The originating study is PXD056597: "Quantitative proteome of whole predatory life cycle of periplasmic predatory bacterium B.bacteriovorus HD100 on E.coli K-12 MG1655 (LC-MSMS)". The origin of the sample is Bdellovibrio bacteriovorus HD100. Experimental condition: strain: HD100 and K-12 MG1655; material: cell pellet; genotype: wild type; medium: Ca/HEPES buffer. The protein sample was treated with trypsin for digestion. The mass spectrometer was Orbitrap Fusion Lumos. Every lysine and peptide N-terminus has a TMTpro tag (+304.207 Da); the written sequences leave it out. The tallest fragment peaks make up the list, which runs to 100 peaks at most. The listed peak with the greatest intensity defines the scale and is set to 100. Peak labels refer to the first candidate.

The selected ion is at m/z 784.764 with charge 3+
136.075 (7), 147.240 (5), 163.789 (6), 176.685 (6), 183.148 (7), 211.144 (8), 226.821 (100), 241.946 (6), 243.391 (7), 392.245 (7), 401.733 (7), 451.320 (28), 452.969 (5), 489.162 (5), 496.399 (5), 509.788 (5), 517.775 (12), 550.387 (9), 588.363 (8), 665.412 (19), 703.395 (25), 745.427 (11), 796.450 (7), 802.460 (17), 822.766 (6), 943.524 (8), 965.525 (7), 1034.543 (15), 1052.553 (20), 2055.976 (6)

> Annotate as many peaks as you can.
451.320 is y1 | 703.395 is b4 | 1052.553 is b7 | 665.412 is y3 | 802.460 is b5 | 1034.543 is b7-H2O | 550.387 is y2 | 943.524 is y5 | 211.144 is int PL | 588.363 is b3 | 796.450 is y4 | 965.525 is b6 | 392.245 is b1 | 183.148 is int PL-CO | 136.075 is imm(Y)

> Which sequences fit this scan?
SPVDVYSPLFFMDVK
Match confidence: 99%

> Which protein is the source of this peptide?
Putative pirin-related protein (Bd1232, Q6MNL6), residues 170 to 184.